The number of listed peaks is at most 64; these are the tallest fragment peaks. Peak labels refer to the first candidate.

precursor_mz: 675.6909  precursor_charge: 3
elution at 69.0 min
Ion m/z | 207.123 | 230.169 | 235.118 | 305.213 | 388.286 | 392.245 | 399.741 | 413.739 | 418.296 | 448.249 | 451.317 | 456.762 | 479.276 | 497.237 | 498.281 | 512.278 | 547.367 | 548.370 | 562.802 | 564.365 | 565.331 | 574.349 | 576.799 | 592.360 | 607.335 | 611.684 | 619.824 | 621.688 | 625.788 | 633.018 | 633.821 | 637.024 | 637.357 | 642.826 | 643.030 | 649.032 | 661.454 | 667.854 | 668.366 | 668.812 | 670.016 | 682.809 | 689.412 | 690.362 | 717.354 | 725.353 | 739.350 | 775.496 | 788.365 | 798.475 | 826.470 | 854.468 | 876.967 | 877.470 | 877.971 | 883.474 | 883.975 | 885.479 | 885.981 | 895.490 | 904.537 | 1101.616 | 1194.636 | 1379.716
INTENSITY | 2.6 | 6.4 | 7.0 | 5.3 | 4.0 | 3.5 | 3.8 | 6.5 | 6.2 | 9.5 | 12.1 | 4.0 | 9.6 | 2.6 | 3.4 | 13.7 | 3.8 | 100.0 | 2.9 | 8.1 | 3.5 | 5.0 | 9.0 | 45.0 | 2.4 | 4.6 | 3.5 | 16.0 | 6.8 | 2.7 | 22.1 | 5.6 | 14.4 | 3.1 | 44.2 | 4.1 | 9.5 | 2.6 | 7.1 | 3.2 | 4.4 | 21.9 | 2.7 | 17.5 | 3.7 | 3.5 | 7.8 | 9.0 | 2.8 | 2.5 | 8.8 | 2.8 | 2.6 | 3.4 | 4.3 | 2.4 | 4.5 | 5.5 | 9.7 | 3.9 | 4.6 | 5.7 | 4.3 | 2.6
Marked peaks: 451.317 y_1, 548.370 y_2, 661.454 y_3, 775.496 y_4, 904.537 y_5, 717.354 y_9 2+, 392.245 b_1, 479.276 b_2, 592.360 b_3, 689.412 b_4, 826.470 b_5, 413.739 b_5 2+, 497.237 b_6 2+, 625.788 b_8 2+, 682.809 b_9 2+, 739.350 b_10 2+, 1101.616 y_7-H3PO4, 668.366 y_9-H3PO4 2+, 574.349 b_3-H2O, 895.490 b_6-H3PO4, 448.249 b_6-H3PO4 2+, 512.278 b_7-H3PO4 2+, 576.799 b_8-H3PO4 2+, 633.821 b_9-H3PO4 2+, 1379.716 b_10-H3PO4, 690.362 b_10-H3PO4 2+, 564.365 a_3, 798.475 a_5, 643.030 precursor-H3PO4 3+, 670.016 precursor-NH3 3+, 207.123 internal PH-CO, 235.118 internal PH, 305.213 cleaved tag
Top hit: [TMTpro]-SSLPHS[Phospho]QENLPK[TMTpro]
Conf.: near certain
Modifications: a TMTpro tag on the N-terminus, phosphorylation on S6 and a TMTpro tag on K12
Elemental formula: C73[13C]14H144N19[15N]4O29P
Bonds covered: 11 of 11
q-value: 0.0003

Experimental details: Sample conditions: fraction: 6. Peptides were produced with trypsin as the protease. Ion dissociation was performed by HCD.